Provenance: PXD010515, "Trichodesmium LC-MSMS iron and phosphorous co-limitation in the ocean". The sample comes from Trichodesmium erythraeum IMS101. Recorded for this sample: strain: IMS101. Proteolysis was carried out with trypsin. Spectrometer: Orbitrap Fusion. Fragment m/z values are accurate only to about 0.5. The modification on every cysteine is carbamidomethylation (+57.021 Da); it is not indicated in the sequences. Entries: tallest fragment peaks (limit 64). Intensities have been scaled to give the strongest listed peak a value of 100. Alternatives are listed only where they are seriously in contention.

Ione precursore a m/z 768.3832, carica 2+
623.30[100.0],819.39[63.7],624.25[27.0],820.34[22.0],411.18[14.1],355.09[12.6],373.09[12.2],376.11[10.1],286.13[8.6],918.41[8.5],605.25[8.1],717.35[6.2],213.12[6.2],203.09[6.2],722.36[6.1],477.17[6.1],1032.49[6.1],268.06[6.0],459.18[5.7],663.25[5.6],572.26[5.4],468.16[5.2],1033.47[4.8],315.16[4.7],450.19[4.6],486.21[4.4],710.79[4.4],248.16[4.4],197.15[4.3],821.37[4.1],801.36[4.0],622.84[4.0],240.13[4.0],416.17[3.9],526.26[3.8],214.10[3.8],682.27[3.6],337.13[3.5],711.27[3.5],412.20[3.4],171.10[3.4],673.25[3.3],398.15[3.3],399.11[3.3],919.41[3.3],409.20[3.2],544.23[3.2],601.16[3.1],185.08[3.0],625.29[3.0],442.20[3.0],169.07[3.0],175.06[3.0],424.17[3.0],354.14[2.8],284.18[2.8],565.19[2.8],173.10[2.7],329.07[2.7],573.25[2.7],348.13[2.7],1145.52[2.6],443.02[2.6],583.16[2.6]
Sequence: DSTSLNVPVPDYTK
Estimated confidence: 99%
Competing matches: n/a
Formula: C67H106N16O25
Precursor mass error: +0.2 ppm
Bond coverage: 10 of 13
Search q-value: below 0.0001
Species: Trichodesmium erythraeum
Residues the ladder does not order: D1-S2, T3-S4, T13-K14
What each peak is:
623.30[100.0] [y(5)],819.39[63.7] [y(7)],624.25[27.0] [y(5) isotope],820.34[22.0] [y(7) isotope],411.18[14.1] [y(3)],355.09[12.6] [?],373.09[12.2] [b(4)-H2O],376.11[10.1] [?],286.13[8.6] [b(3)-H2O],918.41[8.5] [y(8)],605.25[8.1] [y(5)-H2O],717.35[6.2] [b(7)],213.12[6.2] [?],203.09[6.2] [b(2)],722.36[6.1] [y(6)],477.17[6.1] [?],1032.49[6.1] [y(9)],268.06[6.0] [?],459.18[5.7] [?],663.25[5.6] [?],572.26[5.4] [?],468.16[5.2] [?],1033.47[4.8] [y(9) isotope],315.16[4.7] [?],450.19[4.6] [?],486.21[4.4] [b(5)-H2O],710.79[4.4] [?],248.16[4.4] [y(2)],197.15[4.3] [?],821.37[4.1] [?],801.36[4.0] [y(7)-H2O],622.84[4.0] [?],240.13[4.0] [?],416.17[3.9] [?],526.26[3.8] [y(4)],214.10[3.8] [?],682.27[3.6] [?],337.13[3.5] [?],711.27[3.5] [?],412.20[3.4] [y(3) isotope],171.10[3.4] [?],673.25[3.3] [?],398.15[3.3] [?],399.11[3.3] [?],919.41[3.3] [y(8) isotope],409.20[3.2] [?],544.23[3.2] [?],601.16[3.1] [b(6)-NH3],185.08[3.0] [b(2)-H2O],625.29[3.0] [?],442.20[3.0] [?],169.07[3.0] [?],175.06[3.0] [a(2)],424.17[3.0] [?],354.14[2.8] [?],284.18[2.8] [?],565.19[2.8] [?],173.10[2.7] [?],329.07[2.7] [?],573.25[2.7] [?],348.13[2.7] [?],1145.52[2.6] [y(10)],443.02[2.6] [?],583.16[2.6] [?]